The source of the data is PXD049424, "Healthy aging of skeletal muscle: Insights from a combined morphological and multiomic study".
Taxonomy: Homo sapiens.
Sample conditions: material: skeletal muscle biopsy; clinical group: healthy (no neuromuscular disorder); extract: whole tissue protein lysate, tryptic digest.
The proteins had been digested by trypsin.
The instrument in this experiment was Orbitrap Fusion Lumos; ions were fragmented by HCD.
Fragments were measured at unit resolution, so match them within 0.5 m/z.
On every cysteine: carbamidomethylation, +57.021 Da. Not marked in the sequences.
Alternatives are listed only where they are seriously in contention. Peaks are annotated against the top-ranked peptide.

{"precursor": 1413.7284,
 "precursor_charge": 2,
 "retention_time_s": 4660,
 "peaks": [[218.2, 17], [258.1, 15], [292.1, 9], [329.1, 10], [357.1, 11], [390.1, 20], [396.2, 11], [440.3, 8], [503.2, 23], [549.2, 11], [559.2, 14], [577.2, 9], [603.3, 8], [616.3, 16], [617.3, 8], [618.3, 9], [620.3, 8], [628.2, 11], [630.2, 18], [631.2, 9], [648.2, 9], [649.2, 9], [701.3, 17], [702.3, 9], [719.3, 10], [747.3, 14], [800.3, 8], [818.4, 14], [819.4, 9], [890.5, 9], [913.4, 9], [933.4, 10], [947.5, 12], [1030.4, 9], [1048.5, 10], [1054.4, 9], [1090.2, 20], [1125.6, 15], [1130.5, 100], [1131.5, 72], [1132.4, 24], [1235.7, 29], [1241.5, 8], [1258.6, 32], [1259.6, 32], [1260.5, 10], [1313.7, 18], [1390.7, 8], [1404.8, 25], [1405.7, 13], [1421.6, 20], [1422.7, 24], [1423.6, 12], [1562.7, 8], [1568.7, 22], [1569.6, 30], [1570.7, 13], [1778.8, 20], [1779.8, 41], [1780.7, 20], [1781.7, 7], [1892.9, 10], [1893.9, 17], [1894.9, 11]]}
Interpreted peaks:
| m/z | ion |
|---|---|
| 1130.5 | y11 |
| 1131.5 | y11 isotope |
| 1258.6 | y12 |
| 1259.6 | y12 isotope |
| 1235.7 | y23²⁺ |
| 1404.8 | p-H2O²⁺ |
| 503.2 | y5 |
| 1568.7 | b15 or y14 |
| 1778.8 | y16 |
| 1421.6 | y13 |
| 1090.2 | y20²⁺ |
| 390.1 | y4 |
| 1313.7 | y25²⁺ |
| 630.2 | b7-H2O |
| 1893.9 | y17 |
| 701.3 | b8-H2O |
| 218.2 | y2 |
| 616.3 | y6 |
| 258.1 | b3 |
| 1125.6 | y21²⁺ |
| 818.4 | y8 or b9 |
| 747.3 | y7 |
| 559.2 | b6-H2O |
| 947.5 | y17²⁺ |
| 549.2 | a6 |
| 357.1 | b4 |
| 396.2 | b5-H2O |
| 1894.9 | y17 isotope |
| 329.1 | a4 |
| 933.4 | b10 |
| 1048.5 | b11 |
| 719.3 | b8 |
| 702.3 | b8-H2O isotope |
| 577.2 | b6 |
| 1030.4 | b11-H2O |
| 648.2 | b7 |
| 1054.4 | y19²⁺ |
| 631.2 | b7-H2O isotope |
| 620.3 | a7 |
| 1241.5 | b13-NH3 |
| 617.3 | y6 isotope |
Likeliest peptide: SLGVGYAAVDN[Deamidated]PIFYKPNTAMLLGDAK
Match probability: 65%
Next best: SLGVGYAAVDNPIFYKPN[Deamidated]TAMLLGDAK - 15%